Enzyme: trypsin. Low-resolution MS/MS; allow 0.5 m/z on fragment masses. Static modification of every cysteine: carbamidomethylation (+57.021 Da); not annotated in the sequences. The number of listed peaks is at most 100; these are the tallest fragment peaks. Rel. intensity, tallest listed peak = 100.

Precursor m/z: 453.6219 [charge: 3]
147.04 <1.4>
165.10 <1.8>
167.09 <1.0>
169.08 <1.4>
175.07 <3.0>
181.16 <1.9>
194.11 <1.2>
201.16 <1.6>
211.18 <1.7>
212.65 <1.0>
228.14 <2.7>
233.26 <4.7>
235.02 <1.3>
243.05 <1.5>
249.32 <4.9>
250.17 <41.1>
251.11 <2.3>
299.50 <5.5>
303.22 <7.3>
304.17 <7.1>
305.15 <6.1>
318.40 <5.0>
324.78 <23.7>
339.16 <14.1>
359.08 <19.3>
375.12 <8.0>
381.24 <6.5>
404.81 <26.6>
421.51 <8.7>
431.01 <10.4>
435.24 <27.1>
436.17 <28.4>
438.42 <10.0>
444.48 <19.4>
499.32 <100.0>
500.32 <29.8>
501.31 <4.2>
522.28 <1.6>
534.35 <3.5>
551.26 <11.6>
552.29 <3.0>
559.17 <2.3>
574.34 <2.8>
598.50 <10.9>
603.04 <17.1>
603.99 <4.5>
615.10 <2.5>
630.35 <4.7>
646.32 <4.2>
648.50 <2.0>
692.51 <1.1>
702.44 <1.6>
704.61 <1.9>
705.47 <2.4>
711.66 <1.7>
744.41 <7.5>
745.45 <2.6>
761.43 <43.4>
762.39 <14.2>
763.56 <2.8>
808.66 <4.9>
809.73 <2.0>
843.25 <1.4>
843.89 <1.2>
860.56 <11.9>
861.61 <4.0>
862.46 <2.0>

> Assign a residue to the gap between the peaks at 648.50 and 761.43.
The gap comes to 112.93. The residue that fits is leucine or isoleucine (L/I), residue mass 113.08.

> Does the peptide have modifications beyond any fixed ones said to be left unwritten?
Yes; an acetaldehyde adduct on the N-terminus.

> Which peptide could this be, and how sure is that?
[Delta:H(2)C(2)]-KGPELPLVPVKR [high, 85%]

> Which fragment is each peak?
175.07: y1
250.17: y4²⁺
303.22: y2
324.78: b6²⁺
381.24: b7²⁺
404.81: y7²⁺
431.01: b8²⁺
499.32: y4
500.32: y4 iso1
534.35: b5-NH3
551.26: b5
552.29: b5 iso1
574.34: y10²⁺
598.50: y5
603.04: y11²⁺
630.35: b6-H2O
648.50: b6
744.41: b7-NH3
745.45: b7-NH3 iso1
761.43: b7
762.39: b7 iso1
808.66: y7
809.73: y7 iso1
860.56: b8
861.61: b8 iso1

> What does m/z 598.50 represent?
m/z 598.50 is due to y5, that is, the last 5 residues (VPVKR), charge 1+.

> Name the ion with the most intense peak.
m/z 499.32 corresponds to y4, i.e. the last 4 residues (PVKR), charge 1+.